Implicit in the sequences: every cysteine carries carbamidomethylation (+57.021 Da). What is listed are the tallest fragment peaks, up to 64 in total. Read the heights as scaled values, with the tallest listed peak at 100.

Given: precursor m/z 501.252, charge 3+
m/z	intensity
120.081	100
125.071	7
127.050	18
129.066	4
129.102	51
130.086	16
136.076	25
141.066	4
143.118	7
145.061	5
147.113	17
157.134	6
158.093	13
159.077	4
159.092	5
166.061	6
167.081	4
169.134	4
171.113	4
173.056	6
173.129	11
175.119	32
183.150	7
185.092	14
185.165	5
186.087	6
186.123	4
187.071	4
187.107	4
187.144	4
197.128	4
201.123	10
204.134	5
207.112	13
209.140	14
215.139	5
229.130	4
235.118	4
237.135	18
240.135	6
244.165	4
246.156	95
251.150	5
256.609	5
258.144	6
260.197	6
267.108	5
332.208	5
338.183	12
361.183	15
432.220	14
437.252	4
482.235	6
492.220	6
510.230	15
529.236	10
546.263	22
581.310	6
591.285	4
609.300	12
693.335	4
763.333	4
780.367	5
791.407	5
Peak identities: y(1) +R = 175.119, y(2) +A = 246.156, y(3) +D = 361.183, y(4) +A = 432.220, y(5) +N = 546.263, y(6) +F = 693.335, y(7) +S = 780.367, b(2) +GD = 173.056, b(5) +TVH = 510.230, b(6) +V = 609.300, y(1)-NH3 = 158.093, y(2)-NH3 = 229.130, y(5)-NH3 = 529.236, y(7)-NH3 = 763.333, b(5)-H2O = 492.220, b(6)-H2O = 591.285, b(8)-H2O = 791.407, a(2) = 145.061, a(5) = 482.235, internal AD-CO = 159.077, internal TV-CO = 173.129, internal NA = 186.087, internal AD = 187.071, internal TV = 201.123, internal VH-CO = 209.140, internal VH = 237.135, internal TVH = 338.183, internal TVHV = 437.252, immonium F = 120.081
Possible identities:
#1 GDTVHVLSFNADAR, 99%
Calculated mass: 1500.7321 Da | Bonds covered: 10 of 13 | Measured neutral mass: 1500.734 Da

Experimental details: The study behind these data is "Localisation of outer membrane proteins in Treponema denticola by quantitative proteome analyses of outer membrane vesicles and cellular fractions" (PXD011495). Species sampled: Treponema denticola ATCC 35405. The sample: strain: ATCC 35405. Digested with trypsin. Instrument used: Q Exactive.